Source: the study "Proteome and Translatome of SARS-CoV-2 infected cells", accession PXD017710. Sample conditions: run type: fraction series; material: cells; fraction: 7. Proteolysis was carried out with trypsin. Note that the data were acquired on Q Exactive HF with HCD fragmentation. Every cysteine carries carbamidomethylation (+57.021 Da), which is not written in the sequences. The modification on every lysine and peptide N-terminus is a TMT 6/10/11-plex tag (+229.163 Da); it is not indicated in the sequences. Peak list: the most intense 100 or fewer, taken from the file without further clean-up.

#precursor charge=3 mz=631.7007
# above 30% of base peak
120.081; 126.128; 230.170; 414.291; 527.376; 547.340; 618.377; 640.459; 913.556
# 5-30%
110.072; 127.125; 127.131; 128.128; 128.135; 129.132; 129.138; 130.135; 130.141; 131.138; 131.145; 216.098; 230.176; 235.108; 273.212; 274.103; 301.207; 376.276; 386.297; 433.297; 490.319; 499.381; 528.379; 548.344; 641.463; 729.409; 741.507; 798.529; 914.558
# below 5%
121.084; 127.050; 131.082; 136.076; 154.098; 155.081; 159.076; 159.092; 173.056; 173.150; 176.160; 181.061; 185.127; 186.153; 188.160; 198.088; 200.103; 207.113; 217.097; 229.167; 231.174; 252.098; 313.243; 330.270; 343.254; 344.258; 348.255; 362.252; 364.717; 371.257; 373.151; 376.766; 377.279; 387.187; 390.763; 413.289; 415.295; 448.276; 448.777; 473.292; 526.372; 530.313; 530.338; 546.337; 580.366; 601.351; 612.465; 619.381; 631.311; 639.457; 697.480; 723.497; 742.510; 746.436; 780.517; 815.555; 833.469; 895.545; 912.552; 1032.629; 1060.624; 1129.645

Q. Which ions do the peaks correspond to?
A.
mz,ion
376.276,y1
490.319,y2
547.340,y3
618.377,y4
746.436,y5
833.469,y6
301.207,b1
414.291,b2
527.376,b3
640.459,b4
741.507,b5
798.529,b6
913.556,b7
1060.624,b8
473.292,y2-NH3
530.313,y3-NH3
601.351,y4-NH3
729.409,y5-NH3
723.497,b5-H2O
780.517,b6-H2O
895.545,b7-H2O
1129.645,b9-H2O
273.212,a1
386.297,a2
499.381,a3
612.465,a4
1032.629,a8
131.082,internal TG-CO
159.076,internal TG
173.056,internal GD
198.088,internal SQ-H2O
200.103,internal QA
207.113,internal FS-CO
216.098,internal SQ
217.097,internal FS-H2O
235.108,internal FS
274.103,internal TGD
387.187,internal LTGD
120.081,imm. F
230.170,whole tag
126.128,reporter ion
127.125,reporter ion
127.131,reporter ion
128.128,reporter ion
128.135,reporter ion
129.132,reporter ion
129.138,reporter ion
130.135,reporter ion
130.141,reporter ion
131.138,reporter ion
131.145,reporter ion
121.084,imm. F 13C
231.174,whole tag 13C
377.279,y1 13C
415.295,b2 13C
528.379,b3 13C
548.344,y3 13C
619.381,y4 13C
641.463,b4 13C
742.510,b5 13C
914.558,b7 13C

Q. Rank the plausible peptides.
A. ALLLTGDFSQAGNK
Reliability: 99%

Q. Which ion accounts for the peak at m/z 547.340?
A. The identity of the m/z 547.340 peak is y3: the last 3 residues (GNK), charge 1+.

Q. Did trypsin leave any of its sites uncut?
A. No site was missed.